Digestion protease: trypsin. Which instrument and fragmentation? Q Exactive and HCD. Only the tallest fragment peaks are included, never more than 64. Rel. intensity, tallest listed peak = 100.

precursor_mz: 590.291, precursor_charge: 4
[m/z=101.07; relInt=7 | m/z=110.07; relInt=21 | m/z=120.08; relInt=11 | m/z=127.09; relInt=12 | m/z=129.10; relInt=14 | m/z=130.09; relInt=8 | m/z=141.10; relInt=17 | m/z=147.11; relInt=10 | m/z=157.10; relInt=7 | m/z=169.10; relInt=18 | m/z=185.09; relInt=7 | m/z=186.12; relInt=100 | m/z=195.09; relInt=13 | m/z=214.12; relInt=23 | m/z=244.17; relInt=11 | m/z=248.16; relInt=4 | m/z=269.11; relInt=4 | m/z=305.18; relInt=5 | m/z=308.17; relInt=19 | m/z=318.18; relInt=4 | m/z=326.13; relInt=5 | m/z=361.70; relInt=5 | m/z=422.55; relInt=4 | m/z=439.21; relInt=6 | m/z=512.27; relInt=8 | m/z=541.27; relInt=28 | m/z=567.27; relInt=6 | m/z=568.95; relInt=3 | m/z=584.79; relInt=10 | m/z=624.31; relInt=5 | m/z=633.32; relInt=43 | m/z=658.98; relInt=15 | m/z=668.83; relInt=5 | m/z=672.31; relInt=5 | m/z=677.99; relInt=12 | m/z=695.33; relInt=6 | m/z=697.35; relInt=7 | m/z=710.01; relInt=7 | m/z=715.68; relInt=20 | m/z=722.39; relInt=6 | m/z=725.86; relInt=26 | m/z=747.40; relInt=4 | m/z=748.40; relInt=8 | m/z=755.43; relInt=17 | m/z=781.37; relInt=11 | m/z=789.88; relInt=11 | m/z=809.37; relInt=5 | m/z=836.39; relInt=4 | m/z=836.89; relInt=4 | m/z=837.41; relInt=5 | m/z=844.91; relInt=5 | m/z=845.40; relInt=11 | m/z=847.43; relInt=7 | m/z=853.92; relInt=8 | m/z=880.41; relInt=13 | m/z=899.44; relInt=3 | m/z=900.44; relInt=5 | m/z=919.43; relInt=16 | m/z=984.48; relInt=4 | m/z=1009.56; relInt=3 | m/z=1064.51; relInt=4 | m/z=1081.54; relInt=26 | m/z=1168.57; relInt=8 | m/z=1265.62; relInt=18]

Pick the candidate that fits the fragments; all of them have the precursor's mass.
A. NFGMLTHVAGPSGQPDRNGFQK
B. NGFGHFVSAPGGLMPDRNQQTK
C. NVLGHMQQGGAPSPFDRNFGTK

Candidate C.

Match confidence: 99%
Peak identities: 101.07 (imm Q) | 110.07 (imm H) | 120.08 (imm F) | 129.10 (y1-H2O) | 130.09 (y1-NH3) | 141.10 (internal AP-CO) | 147.11 (y1) | 157.10 (internal PS-CO) | 169.10 (internal AP) | 185.09 (internal PS) | 186.12 (a2) | 195.09 (internal GH) | 214.12 (b2) | 248.16 (y2) | 269.11 (internal HM) | 305.18 (y3) | 308.17 (internal LGH) | 326.13 (internal GHM) | 361.70 (y6 2+) | 422.55 (y11 3+) | 439.21 (internal LGHM) | 541.27 (y9 2+) | 584.79 (y10 2+) | 624.31 (y11-H2O 2+) | 633.32 (y11 2+) | 658.98 (y18 3+) | 668.83 (y12 2+) | 677.99 (y19 3+) | 697.35 (y13 2+) | 715.68 (y20 3+) | 722.39 (y6) | 725.86 (y14 2+) | 781.37 (y15-NH3 2+) | 789.88 (y15 2+) | 844.91 (y16-H2O 2+) | 845.40 (y16-NH3 2+) | 853.92 (y16 2+) | 919.43 (y17 2+) | 984.48 (y8) | 1064.51 (y9-NH3) | 1081.54 (y9) | 1168.57 (y10) | 1265.62 (y11)